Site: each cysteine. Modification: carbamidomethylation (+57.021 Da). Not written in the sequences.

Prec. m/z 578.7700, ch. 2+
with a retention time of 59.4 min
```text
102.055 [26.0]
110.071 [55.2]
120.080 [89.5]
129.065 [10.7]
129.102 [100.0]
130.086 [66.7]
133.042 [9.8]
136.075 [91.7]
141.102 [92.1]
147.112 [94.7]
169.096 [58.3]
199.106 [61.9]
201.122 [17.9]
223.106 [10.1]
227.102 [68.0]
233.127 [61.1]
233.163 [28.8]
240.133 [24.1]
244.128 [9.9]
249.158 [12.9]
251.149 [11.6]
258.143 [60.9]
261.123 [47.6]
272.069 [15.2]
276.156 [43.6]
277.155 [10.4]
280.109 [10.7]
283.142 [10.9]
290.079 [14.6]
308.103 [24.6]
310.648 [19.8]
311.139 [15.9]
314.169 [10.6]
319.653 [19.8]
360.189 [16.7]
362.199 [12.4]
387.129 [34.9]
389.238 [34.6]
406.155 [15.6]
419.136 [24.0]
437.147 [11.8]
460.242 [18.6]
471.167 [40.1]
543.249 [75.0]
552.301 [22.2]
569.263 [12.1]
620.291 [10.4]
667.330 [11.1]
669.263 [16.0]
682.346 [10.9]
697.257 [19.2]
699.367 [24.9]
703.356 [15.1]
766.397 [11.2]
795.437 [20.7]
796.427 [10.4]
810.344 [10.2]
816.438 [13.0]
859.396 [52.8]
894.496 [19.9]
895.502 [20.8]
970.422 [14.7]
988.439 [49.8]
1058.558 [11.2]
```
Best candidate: APECFYIEK
Confidence in the match: very strong, 99%
Mods: only the fixed ones
Chemical formula: C53H77N11O16S
Monoisotopic mass: 1155.5270 Da
Explained intensity: 71%
Bonds covered: 8 of 8
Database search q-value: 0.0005
Neutral mass: 1155.525 Da
Stretches of unproven order: none
Assigned peaks: 102.06 imm E, 120.08 imm F, 129.10 y1-H2O, 130.09 y1-NH3, 133.04 imm C(cam), 136.08 imm Y, 141.10 a2, 147.11 y1, 169.10 b2, 199.11 int(PE-CO), 227.10 int(PE), 249.16 int(YI-CO), 258.14 y2-H2O, 272.07 int(EC-H2O), 276.16 y2, 277.16 int(YI), 280.11 int(CF-CO), 283.14 int(FY-CO), 290.08 int(EC), 308.10 int(CF), 311.14 int(FY), 387.13 int(PEC), 389.24 y3, 419.14 int(ECF-H2O), 437.15 int(ECF), 471.17 int(CFY), 543.25 y8++, 552.30 y4, 682.35 y5-NH3, 697.26 int(PECFY), 699.37 y5, 810.34 int(PECFYI), 859.40 y6, 970.42 y7-H2O, 988.44 y7

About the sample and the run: Protease for the digest: trypsin. Tandem mass spectra were obtained on Q Exactive by means of HCD fragmentation.